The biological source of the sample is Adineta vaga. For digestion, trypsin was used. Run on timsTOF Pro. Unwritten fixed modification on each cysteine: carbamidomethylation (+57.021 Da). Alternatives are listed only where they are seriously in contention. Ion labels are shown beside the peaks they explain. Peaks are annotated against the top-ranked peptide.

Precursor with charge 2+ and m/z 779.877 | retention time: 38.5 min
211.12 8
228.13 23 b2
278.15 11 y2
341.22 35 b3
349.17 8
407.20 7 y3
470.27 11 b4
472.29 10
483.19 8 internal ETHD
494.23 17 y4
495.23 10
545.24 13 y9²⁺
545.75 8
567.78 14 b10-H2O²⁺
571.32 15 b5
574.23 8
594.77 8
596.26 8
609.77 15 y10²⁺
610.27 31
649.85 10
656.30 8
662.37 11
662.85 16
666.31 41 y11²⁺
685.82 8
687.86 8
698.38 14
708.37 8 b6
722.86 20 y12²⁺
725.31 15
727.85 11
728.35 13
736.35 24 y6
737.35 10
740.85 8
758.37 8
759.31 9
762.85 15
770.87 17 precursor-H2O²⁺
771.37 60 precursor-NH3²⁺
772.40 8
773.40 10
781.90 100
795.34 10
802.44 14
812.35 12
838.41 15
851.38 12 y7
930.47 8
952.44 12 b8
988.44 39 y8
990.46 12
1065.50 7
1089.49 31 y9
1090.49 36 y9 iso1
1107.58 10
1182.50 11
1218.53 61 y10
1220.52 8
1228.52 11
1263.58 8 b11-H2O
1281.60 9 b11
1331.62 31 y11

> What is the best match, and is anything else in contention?
NLIETHDEISEMK
Confidence: 99%

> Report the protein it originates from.
Cilia- and flagella-associated protein 58 central coiled coil domain-containing protein (EDS130_LOCUS10505, A0A814APZ7, Adineta ricciae), residues 374 to 386; number of other genes with the same peptide: 2.

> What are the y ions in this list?
y2, y3, y4, y6, y7, y8, y9, y10, y11 and y12.

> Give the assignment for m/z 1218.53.
The ion y10 gives the peak at m/z 1218.53; it corresponds to the last 10 residues (ETHDEISEMK), charge 1+.